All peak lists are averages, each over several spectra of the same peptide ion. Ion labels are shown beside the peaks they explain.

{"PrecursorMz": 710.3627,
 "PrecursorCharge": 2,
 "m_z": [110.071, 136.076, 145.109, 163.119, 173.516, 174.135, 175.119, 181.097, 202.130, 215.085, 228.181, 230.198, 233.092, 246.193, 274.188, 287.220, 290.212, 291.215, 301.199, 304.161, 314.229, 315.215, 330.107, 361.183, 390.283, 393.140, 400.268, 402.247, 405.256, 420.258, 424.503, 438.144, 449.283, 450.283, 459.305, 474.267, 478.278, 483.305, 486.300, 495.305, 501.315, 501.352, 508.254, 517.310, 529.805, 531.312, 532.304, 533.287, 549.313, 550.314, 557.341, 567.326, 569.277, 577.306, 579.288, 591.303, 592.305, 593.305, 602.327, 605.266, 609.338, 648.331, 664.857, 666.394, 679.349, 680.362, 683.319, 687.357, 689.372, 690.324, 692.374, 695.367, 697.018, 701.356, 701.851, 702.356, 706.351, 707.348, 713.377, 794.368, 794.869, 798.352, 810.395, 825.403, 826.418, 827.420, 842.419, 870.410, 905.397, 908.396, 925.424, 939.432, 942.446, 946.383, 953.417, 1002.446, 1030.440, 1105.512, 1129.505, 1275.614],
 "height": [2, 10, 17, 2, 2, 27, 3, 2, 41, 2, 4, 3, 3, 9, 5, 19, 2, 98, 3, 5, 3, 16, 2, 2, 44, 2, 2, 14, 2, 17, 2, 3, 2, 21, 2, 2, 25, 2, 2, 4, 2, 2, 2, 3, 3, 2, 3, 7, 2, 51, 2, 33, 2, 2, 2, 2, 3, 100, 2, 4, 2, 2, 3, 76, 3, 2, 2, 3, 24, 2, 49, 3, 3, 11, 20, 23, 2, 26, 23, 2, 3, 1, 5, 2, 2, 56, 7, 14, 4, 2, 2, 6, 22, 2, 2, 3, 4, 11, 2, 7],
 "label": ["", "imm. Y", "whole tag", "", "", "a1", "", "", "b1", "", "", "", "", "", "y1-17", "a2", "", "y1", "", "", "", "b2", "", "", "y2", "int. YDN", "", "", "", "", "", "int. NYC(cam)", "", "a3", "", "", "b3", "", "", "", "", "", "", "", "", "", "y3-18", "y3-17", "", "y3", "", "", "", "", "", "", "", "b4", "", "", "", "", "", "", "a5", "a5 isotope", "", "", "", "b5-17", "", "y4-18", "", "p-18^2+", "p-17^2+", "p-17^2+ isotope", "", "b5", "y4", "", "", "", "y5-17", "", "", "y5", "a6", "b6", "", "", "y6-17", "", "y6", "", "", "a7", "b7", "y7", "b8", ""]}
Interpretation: (itraq4)-GIYDNYC(cam)VK(itraq4)
Probability: 99%
Modified residues: an iTRAQ 4-plex tag on the N-terminus, carbamidomethylation on C7 and an iTRAQ 4-plex tag on K9
Chemical formula: C58[13C]6H98N14[15N]2O18S
Cleavages seen: 8 of 8

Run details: Sampled organism(s): Plasmodium falciparum. Fragmentation by HCD.